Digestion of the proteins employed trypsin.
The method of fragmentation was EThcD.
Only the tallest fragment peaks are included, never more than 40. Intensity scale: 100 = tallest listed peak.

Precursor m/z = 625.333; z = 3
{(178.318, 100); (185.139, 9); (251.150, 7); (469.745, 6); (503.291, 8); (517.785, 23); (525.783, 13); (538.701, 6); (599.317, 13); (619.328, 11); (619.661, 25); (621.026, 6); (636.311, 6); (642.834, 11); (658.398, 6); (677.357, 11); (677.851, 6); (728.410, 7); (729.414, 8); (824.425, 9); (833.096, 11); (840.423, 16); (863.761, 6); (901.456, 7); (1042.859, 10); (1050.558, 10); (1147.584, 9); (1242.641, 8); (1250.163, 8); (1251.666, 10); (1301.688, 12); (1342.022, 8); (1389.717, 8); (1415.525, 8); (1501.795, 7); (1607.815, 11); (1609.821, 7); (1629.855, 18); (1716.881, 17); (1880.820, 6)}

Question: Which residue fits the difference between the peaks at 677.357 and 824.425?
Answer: Subtraction gives 147.068, which matches the residue mass of phenylalanine (F) (147.068).

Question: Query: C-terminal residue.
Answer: It is arginine (R).

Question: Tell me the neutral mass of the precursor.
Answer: A neutral mass of 1872.977 Da follows from (m/z − 1.00728) × 3.

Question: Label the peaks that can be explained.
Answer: y4 (503.291), y6 (677.357), y7 (824.425), y9²⁺ (517.785), z10 (1147.584), z14 (1607.815), b2 (251.150), b7 (840.423), b9 (1050.558), b9²⁺ (525.783), b10²⁺ (599.317), b11²⁺ (642.834), c6 (728.410), c11 (1301.688), c13 (1501.795), c14 (1629.855), c15 (1716.881), prec-H2O³⁺ (619.328), prec-NH3³⁺ (619.661)

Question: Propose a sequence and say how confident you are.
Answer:
#1 HIEAFLEPLFSSLQSR [99%]

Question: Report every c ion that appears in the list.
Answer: c6, c11, c13, c14 and c15.

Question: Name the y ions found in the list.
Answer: y4, y6, y7 and y9.

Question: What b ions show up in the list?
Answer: b2, b7, b9, b10 and b11.

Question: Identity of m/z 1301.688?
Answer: The ion at m/z 1301.688 is c11, corresponding to the first 11 residues (HIEAFLEPLFS), charge 1+.